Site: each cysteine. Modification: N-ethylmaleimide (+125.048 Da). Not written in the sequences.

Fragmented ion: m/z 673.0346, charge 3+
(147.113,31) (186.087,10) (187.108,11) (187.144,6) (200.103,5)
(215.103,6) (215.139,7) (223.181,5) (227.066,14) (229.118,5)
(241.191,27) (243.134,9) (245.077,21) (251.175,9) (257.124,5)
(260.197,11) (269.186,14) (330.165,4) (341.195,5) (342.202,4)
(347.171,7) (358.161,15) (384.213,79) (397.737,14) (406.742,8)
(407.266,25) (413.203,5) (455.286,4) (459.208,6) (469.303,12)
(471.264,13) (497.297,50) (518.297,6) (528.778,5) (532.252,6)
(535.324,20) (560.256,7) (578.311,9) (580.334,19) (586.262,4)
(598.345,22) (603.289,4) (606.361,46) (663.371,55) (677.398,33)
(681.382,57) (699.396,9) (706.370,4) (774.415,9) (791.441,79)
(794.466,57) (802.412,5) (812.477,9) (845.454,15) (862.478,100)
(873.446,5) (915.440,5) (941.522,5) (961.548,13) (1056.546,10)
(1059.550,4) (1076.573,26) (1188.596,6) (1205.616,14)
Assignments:
147.113 → y1 +K
260.197 → y2 +I
407.266 → y3 +F
535.324 → y4 +Q
606.361 → y5 +A
677.398 → y6 +A
791.441 → y7 +N
862.478 → y8 +A
961.548 → y9 +V
1076.573 → y10 +D
1205.616 → y11 +E
269.186 → b2 +[Acetyl]-LL
384.213 → b3 +D
497.297 → b4 +I
598.345 → b5 +T
699.396 → b6 +T
812.477 → b7 +I
941.522 → b8 +E
1056.546 → b9 +D
518.297 → y4-NH3
774.415 → y7-NH3
845.454 → y8-NH3
1059.550 → y10-NH3
1188.596 → y11-NH3
251.175 → b2-H2O
580.334 → b5-H2O
681.382 → b6-H2O
794.466 → b7-H2O
241.191 → a2
469.303 → a4
186.087 → internal-AN
187.108 → internal-DV-CO
187.144 → internal-IT-CO
200.103 → internal-AQ
215.103 → internal-DV
215.139 → internal-IT
227.066 → internal-ED-H2O
229.118 → internal-LD
243.134 → internal-IE
245.077 → internal-ED
257.124 → internal-ANA
330.165 → internal-DIT
342.202 → internal-LDI
347.171 → internal-AQF
358.161 → internal-IED
459.208 → internal-TIED
Call: [Acetyl]-LLDITTIEDVANAAQFIK
Reliability: 75%
Not ruled out: something unlisted, probability 25%

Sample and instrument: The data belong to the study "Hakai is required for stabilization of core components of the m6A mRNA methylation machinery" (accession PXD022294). The sample analysed here came from Drosophila melanogaster. The sample: strain: S2R+; material: cells; silac mix: Hakai knockdown (heavy) vs lacZ control knockdown (light), forward. Proteins were subjected to digestion with trypsin. For these measurements the instrument was Q Exactive Plus and fragmentation was done by HCD.